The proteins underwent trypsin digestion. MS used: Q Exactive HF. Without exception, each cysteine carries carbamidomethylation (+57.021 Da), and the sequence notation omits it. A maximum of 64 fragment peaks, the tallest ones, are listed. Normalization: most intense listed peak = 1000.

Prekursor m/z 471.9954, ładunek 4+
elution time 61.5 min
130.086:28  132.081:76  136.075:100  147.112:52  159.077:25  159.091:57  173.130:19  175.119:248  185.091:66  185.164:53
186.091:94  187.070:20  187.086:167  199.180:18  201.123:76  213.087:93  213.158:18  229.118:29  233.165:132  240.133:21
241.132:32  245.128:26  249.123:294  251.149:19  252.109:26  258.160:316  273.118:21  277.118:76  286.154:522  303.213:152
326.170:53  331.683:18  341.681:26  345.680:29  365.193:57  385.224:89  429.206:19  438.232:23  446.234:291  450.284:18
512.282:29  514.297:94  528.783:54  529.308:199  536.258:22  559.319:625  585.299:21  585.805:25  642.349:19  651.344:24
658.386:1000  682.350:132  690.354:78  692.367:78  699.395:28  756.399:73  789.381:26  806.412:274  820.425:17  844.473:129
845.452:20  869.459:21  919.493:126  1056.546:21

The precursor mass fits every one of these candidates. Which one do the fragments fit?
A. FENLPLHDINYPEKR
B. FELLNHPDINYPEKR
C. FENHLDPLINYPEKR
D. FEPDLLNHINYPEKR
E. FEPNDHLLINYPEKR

D.

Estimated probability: 0.99
Marked peaks: 175.119 -> y1; 303.213 -> y2; 529.308 -> y4; 692.367 -> y5; 806.412 -> y6; 919.493 -> y7; 1056.546 -> y8; 528.783 -> y8++; 585.805 -> y9++; 642.349 -> y10++; 756.399 -> y12++; 869.459 -> y14++; 277.118 -> b2; 512.282 -> y4-NH3; 789.381 -> y6-NH3; 249.123 -> a2; 326.170 -> int PDL; 365.193 -> int LNH; 690.354 -> int PDLLNH; 136.075 -> Imm-Y
Likely interfering peptide: VWVIGVDR, 2+, precursor 472.27. Ions: 286.154 -> b2; 385.224 -> b3; 446.234 -> y4; 559.319 -> y5; 658.386 -> y6